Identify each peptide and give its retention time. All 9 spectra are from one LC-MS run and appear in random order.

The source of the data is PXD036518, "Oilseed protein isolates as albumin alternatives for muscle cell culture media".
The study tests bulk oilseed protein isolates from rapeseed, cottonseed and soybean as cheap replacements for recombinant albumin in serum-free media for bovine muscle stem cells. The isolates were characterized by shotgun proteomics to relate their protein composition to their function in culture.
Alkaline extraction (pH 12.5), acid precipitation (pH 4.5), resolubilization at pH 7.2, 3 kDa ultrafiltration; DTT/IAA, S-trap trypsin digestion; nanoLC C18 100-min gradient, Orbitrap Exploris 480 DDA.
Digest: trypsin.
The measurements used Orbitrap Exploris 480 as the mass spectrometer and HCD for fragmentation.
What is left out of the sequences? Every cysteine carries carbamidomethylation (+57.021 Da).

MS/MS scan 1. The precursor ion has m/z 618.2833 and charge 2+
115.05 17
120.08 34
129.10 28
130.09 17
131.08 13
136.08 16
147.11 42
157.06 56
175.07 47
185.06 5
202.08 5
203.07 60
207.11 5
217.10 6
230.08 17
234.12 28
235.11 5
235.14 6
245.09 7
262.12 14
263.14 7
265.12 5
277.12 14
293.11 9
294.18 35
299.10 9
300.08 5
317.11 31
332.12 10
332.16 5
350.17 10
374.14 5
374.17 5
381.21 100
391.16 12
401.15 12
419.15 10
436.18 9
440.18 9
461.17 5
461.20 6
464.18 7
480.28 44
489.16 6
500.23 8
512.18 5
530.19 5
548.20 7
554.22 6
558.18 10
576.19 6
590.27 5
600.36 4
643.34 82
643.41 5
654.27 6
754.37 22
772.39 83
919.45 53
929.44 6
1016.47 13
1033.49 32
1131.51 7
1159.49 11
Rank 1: SDNFEYVSFK [almost certain, 99%]
Ion assignments: 381.21 -> y3; 772.39 -> y6; 643.34 -> y5; 203.07 -> b2; 919.45 -> y7; 175.07 -> a2; 480.28 -> y4; 147.11 -> y1; 294.18 -> y2; 120.08 -> Imm-F; 1033.49 -> y8; 317.11 -> b3; 129.10 -> y1-H2O; 234.12 -> int(NF-CO); 754.37 -> y6-H2O; 230.08 -> int(DN); 130.09 -> y1-NH3; 136.08 -> Imm-Y; 277.12 -> int(FE); 262.12 -> int(NF); 1016.47 -> y8-NH3; 391.16 -> int(NFE); 350.17 -> int(YVS); 440.18 -> int(FEY); 293.11 -> int(EY); 299.10 -> b3-H2O; 436.18 -> a4; 464.18 -> b4; 1131.51 -> y9-NH3; 263.14 -> int(YV); 217.10 -> int(SF-H2O); 576.19 -> b5-NH3; 235.14 -> int(YV-CO); 554.22 -> int(NFEY); 207.11 -> int(SF-CO); 332.16 -> int(YVS-H2O); 300.08 -> b3-NH3; 235.11 -> int(SF); 185.06 -> b2-H2O; 202.08 -> int(DN-CO); 265.12 -> int(EY-CO)
RT (min): 48.0

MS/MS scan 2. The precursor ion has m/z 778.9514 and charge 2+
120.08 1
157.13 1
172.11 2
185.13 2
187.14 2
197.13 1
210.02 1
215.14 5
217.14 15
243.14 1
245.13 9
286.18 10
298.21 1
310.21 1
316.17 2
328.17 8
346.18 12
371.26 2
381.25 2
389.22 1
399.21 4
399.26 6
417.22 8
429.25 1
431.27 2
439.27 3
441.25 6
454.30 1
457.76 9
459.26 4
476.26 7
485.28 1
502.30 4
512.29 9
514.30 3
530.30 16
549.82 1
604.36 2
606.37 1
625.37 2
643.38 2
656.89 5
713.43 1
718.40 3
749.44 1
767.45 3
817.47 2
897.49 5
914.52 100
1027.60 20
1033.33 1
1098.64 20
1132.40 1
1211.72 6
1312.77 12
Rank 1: MITLAIPVNKPGRF [almost certain, 99%]
Ion assignments: 914.52 -> y8; 1098.64 -> y10; 1027.60 -> y9; 530.30 -> b5; 217.14 -> a2; 1312.77 -> y12; 346.18 -> b3; 286.18 -> int(TLA); 457.76 -> y8 2+; 512.29 -> b5-H2O; 245.13 -> b2; 328.17 -> b3-H2O; 476.26 -> y4; 1211.72 -> y11; 399.26 -> int(ITLA); 441.25 -> b4-H2O; 215.14 -> int(IT); 656.89 -> y12 2+; 897.49 -> y8-NH3; 459.26 -> b4; 502.30 -> a5; 718.40 -> y6; 514.30 -> y9 2+; 439.27 -> int(PVNK); 817.47 -> y7; 185.13 -> int(LA); 604.36 -> y5; 187.14 -> int(IT-CO); 625.37 -> b6-H2O; 431.27 -> a4; 643.38 -> b6; 381.25 -> int(AIPV); 157.13 -> int(LA-CO); 310.21 -> int(IPV); 243.14 -> int(NK); 606.37 -> y11 2+; 298.21 -> int(LAI); 713.43 -> y13 2+; 197.13 -> int(PV); 549.82 -> y10 2+; 120.08 -> Imm-F
RT (min): 50.2

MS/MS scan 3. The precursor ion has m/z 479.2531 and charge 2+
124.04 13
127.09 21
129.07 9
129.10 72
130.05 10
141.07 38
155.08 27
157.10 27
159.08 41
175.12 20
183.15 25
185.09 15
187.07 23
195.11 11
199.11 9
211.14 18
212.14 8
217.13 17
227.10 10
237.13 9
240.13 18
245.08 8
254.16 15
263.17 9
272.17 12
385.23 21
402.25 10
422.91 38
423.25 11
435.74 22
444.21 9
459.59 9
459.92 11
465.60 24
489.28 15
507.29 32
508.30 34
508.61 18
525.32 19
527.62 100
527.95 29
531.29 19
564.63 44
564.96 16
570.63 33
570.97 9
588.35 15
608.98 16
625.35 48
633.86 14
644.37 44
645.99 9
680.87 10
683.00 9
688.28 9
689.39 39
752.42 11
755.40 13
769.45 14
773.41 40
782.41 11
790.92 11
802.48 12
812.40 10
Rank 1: SPQ[+0.9840]LQ[+0.9840]NLR [almost certain, 98%]
Ion assignments: 644.37 -> y5; 773.41 -> y6; 157.10 -> a2; 435.74 -> y7 2+; 175.12 -> y1; 531.29 -> y4; 185.09 -> b2; 402.25 -> y3
RT (min): 37.3

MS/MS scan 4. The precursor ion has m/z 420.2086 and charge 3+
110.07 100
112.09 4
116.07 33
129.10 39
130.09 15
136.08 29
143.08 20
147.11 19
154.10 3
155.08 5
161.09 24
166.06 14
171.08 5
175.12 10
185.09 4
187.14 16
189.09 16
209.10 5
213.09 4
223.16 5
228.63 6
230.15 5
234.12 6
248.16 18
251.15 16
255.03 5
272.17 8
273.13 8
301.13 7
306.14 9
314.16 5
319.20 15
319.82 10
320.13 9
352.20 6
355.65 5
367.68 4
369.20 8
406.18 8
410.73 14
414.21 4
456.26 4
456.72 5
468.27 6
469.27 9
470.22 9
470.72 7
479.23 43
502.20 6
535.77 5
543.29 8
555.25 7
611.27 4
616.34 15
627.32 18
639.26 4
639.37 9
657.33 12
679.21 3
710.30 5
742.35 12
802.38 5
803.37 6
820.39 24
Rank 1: STIHYNSHATK [almost certain, 99%]
Ion assignments: 110.07 -> Imm-H; 479.23 -> y8 2+; 129.10 -> y1-H2O; 116.07 -> y2-NH3 2+; 136.08 -> Imm-Y; 820.39 -> y7; 161.09 -> a2; 147.11 -> y1; 248.16 -> y2; 189.09 -> b2; 251.15 -> int(IH); 130.09 -> y1-NH3; 319.20 -> y3; 657.33 -> y6; 319.82 -> y8 3+; 470.22 -> y8-H2O 2+; 543.29 -> y5; 273.13 -> int(HY-CO); 301.13 -> int(HY); 470.72 -> b8 2+; 502.20 -> int(HYNS); 803.37 -> b7; 228.63 -> y4 2+; 352.20 -> int(TIH); 535.77 -> y9 2+; 223.16 -> int(IH-CO); 802.38 -> y7-H2O; 230.15 -> y2-H2O; 209.10 -> int(HA); 171.08 -> b2-H2O; 456.26 -> y4; 414.21 -> p-H2O 3+
RT (min): 30.2

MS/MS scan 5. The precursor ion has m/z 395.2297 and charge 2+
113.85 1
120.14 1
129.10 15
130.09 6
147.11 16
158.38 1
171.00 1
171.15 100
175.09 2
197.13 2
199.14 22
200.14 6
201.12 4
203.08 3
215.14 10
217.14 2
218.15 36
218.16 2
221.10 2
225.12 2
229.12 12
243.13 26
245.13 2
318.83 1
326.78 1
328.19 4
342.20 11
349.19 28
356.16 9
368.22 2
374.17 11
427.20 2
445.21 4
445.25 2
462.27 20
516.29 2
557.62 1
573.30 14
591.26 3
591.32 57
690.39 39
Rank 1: VVELMAK [almost certain, 99%]
Ion assignments: 171.15 -> a2; 591.32 -> y5; 690.39 -> y6; 218.15 -> y2; 349.19 -> y3; 243.13 -> int(EL); 199.14 -> b2; 462.27 -> y4; 147.11 -> y1; 129.10 -> y1-H2O; 573.30 -> y5-H2O; 229.12 -> int(VE); 342.20 -> int(VEL); 374.17 -> int(ELM); 215.14 -> int(EL-CO); 356.16 -> int(ELM-H2O); 200.14 -> y2-H2O; 130.09 -> y1-NH3; 445.21 -> int(ELMA); 201.12 -> y2-NH3; 328.19 -> b3; 203.08 -> int(MA); 217.14 -> int(LM-CO); 225.12 -> int(EL-H2O); 175.09 -> int(MA-CO); 245.13 -> int(LM); 445.25 -> y4-NH3
RT (min): 37.2

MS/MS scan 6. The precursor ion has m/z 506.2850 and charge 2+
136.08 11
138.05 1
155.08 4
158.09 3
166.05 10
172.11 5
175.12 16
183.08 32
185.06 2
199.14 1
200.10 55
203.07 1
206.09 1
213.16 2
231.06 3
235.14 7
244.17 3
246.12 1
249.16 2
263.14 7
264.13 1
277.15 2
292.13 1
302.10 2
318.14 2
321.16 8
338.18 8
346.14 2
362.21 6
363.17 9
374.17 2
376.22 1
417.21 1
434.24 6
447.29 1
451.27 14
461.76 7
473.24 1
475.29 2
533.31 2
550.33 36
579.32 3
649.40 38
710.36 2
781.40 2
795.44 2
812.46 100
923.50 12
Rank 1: AQYVVLYR [almost certain, 99%]
Ion assignments: 812.46 -> y6; 200.10 -> b2; 649.40 -> y5; 550.33 -> y4; 183.08 -> b2-NH3; 175.12 -> y1; 451.27 -> y3; 923.50 -> y7-NH3; 136.08 -> Imm-Y; 363.17 -> b3; 338.18 -> y2; 321.16 -> y2-NH3; 235.14 -> int(YV-CO); 263.14 -> int(YV); 362.21 -> int(YVV); 434.24 -> y3-NH3; 172.11 -> a2; 158.09 -> y1-NH3; 346.14 -> b3-NH3; 475.29 -> int(YVVL); 533.31 -> y4-NH3; 795.44 -> y6-NH3; 277.15 -> int(LY); 213.16 -> int(VL); 249.16 -> int(LY-CO); 199.14 -> int(VV); 264.13 -> int(QY-CO); 292.13 -> int(QY); 376.22 -> int(VLY)
RT (min): 42.8

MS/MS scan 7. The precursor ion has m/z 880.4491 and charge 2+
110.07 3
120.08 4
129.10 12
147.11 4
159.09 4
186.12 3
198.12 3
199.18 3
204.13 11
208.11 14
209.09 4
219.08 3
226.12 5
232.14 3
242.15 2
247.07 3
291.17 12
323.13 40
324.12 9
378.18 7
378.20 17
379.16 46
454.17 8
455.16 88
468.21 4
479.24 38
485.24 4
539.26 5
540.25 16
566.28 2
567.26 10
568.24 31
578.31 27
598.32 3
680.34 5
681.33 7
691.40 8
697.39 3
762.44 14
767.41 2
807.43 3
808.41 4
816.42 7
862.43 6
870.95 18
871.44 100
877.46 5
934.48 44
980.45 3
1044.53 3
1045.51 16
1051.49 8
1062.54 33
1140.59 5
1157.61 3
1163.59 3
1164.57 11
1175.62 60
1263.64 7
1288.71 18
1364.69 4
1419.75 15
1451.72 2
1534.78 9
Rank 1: QPN[+0.9840]MILQGDAIVTSSGK [almost certain, 99%]
Ion assignments: 871.44 -> p-H2O 2+; 455.16 -> b4-NH3; 1175.62 -> y12; 934.48 -> y10; 323.13 -> b3-H2O; 479.24 -> y5; 1062.54 -> y11; 568.24 -> b5-NH3; 578.31 -> y6; 1288.71 -> y13; 378.20 -> y4; 1045.51 -> y11-NH3; 1419.75 -> y14; 762.44 -> y8; 208.11 -> b2-H2O; 291.17 -> y3; 129.10 -> y1-H2O; 204.13 -> y2; 1164.57 -> b11-H2O; 567.26 -> b5-H2O; 324.12 -> b3-NH3; 1534.78 -> y15; 454.17 -> b4-H2O; 1051.49 -> b10-H2O; 691.40 -> y7; 681.33 -> b6-NH3; 816.42 -> y16 2+; 1263.64 -> b12-H2O; 226.12 -> b2; 877.46 -> y9; 680.34 -> b6-H2O; 147.11 -> y1; 209.09 -> b2-NH3; 1364.69 -> b13-H2O; 808.41 -> b7-H2O; 980.45 -> b9-H2O; 219.08 -> int(N[+0.9840]M-CO); 1157.61 -> y12-H2O; 1044.53 -> y11-H2O; 198.12 -> a2; 247.07 -> int(N[+0.9840]M); 186.12 -> y2-H2O; 1451.72 -> b14-H2O; 242.15 -> int(LQ)
RT (min): 52.9

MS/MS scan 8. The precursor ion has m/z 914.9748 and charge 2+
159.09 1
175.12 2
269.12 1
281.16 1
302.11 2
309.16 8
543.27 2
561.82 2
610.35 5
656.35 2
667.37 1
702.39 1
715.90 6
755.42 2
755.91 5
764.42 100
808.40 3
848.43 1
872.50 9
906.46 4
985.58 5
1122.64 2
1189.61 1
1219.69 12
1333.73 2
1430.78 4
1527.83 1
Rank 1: WDPPNPHIGINVNSIR [almost certain, 99%]
Ion assignments: 764.42 -> y14 2+; 1219.69 -> y11; 872.50 -> y8; 309.16 -> int(PPN); 715.90 -> y13 2+; 610.35 -> y11 2+; 755.91 -> y14-NH3 2+; 985.58 -> y9; 1430.78 -> y13; 906.46 -> p-NH3 2+; 561.82 -> y10 2+; 1333.73 -> y12; 175.12 -> y1; 302.11 -> b2; 1122.64 -> y10; 656.35 -> int(PPNPHI); 755.42 -> y14-H2O 2+; 543.27 -> int(PPNPH); 702.39 -> y6; 667.37 -> y12 2+; 1527.83 -> y14; 159.09 -> Imm-W
RT (min): 48.9

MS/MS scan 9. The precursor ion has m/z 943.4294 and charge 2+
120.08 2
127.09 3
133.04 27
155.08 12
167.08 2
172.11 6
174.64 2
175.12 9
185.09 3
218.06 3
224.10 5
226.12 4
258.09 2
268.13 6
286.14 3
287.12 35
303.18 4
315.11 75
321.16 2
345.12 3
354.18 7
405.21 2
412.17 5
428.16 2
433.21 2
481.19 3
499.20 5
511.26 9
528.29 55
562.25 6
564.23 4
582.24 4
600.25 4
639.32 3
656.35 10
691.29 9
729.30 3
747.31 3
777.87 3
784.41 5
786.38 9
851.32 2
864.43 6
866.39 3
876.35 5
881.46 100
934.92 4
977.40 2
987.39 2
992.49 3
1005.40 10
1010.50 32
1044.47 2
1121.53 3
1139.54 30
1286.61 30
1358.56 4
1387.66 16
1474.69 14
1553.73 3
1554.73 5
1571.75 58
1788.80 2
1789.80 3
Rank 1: PGCPSTFEEPQQPQQR [almost certain, 99%]
Ion assignments: 881.46 -> y7; 315.11 -> b3; 1571.75 -> y13; 528.29 -> y4; 287.12 -> a3; 1010.50 -> y8; 1286.61 -> y10; 1139.54 -> y9; 133.04 -> Imm-C(cam); 1387.66 -> y11; 1474.69 -> y12; 155.08 -> b2; 1005.40 -> b9; 656.35 -> y5; 511.26 -> y4-NH3; 691.29 -> int(PSTFEE); 175.12 -> y1; 786.38 -> y13 2+; 354.18 -> int(PQQ); 864.43 -> y7-NH3; 268.13 -> int(PST-H2O); 562.25 -> int(PSTFE); 499.20 -> b5; 412.17 -> b4; 876.35 -> b8; 784.41 -> y6; 1554.73 -> y13-NH3; 582.24 -> b6-H2O; 226.12 -> int(PQ); 1358.56 -> b12; 303.18 -> y2; 600.25 -> b6; 934.92 -> p-NH3 2+; 747.31 -> b7; 729.30 -> b7-H2O; 992.49 -> y8-H2O; 1553.73 -> y13-H2O; 1121.53 -> y9-H2O; 286.14 -> int(PST); 345.12 -> int(CPS); 866.39 -> y14 2+; 481.19 -> b5-H2O; 185.09 -> int(PS); 218.06 -> int(GC); 1789.80 -> y15 13C; 127.09 -> a2; 777.87 -> y13-NH3 2+; 639.32 -> y5-NH3; 120.08 -> Imm-F; 433.21 -> int(PSTF); 167.08 -> int(PS-H2O); 1788.80 -> y15; 977.40 -> a9; 258.09 -> int(CP); 987.39 -> b9-H2O
RT (min): 56.2